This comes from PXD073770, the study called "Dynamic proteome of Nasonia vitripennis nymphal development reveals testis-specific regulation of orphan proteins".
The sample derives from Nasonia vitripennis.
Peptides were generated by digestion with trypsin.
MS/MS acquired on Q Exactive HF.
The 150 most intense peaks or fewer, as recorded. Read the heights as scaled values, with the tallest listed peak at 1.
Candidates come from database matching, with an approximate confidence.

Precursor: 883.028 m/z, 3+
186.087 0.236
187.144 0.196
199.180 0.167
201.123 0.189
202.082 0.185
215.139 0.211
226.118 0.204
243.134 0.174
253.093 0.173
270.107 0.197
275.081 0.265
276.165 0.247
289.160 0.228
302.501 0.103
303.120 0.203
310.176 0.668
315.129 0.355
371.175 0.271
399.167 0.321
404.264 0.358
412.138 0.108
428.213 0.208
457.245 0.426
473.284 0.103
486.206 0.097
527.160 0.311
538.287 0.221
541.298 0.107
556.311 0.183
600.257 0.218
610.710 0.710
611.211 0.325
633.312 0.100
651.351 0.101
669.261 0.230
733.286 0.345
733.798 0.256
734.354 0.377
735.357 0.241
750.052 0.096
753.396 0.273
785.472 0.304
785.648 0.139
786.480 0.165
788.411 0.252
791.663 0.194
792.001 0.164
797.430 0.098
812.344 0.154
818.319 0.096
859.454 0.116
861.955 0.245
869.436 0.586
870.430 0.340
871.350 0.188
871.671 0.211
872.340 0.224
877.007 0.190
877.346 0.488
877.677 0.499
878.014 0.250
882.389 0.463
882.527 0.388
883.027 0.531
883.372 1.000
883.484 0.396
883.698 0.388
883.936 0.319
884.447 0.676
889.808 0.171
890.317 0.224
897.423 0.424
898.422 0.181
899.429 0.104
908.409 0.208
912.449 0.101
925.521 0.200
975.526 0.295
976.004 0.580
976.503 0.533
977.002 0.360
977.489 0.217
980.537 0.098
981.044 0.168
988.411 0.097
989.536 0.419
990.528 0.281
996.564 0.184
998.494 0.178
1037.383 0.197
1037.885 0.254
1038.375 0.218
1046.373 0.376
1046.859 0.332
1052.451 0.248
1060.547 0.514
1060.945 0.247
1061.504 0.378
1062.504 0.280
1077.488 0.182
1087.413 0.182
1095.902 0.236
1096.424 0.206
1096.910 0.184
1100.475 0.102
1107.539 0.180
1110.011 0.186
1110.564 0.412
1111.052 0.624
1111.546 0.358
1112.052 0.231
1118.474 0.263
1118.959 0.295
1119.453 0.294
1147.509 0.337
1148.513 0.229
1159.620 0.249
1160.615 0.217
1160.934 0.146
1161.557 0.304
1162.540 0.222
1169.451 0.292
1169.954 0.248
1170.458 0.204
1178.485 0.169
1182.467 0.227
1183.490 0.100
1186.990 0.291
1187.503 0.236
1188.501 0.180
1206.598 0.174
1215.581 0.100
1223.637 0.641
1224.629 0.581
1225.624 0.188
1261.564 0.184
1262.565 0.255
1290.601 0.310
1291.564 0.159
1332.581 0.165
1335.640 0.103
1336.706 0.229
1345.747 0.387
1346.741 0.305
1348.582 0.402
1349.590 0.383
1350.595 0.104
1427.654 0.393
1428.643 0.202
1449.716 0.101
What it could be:
1) NC[Carbamidomethyl]HDFFFVDHEYEPSEVFYK, carrying a potassium ion in place of a proton (+37.956 Da) at an undetermined site (0.90)
Source protein: Uncharacterized protein (100118565, A0A7M6UW47)
Species: Nasonia vitripennis
Interpreted peaks: y2 = 310.176 | y3 = 457.245 | y4 = 556.311 | y7 = 869.436 | y8 = 998.494 | y9 = 1161.557 | y10 = 1290.601 | y11 = 1427.654 | y16++ = 1060.945 | y17++ = 1118.474 | y18++ = 1186.990 | y18+++ = 791.663 | b2 = 275.081 | b3 = 412.138 | b4 = 527.160 | b9++ = 610.710 | b13++ = 889.808 | b16++ = 1046.373 | b17++ = 1095.902 | b18++ = 1169.451 | y16-NH3++ = 1052.451 | y18-NH3++ = 1178.485 | b16-H2O++ = 1037.383 | b17-NH3++ = 1087.413 | b18-NH3++ = 1160.934 | precursor-H2O+++ = 877.007 | precursor-NH3+++ = 877.346 | precursor+++ = 883.027 | b9++ isotope = 611.211 | y18+++ isotope = 792.001 | precursor-NH3+++ isotope = 877.677 | precursor-NH3+++ 2nd isotope = 878.014 | b13++ isotope = 890.317 | b16-H2O++ isotope = 1037.885 | b18++ isotope = 1169.954 | b18++ 2nd isotope = 1170.458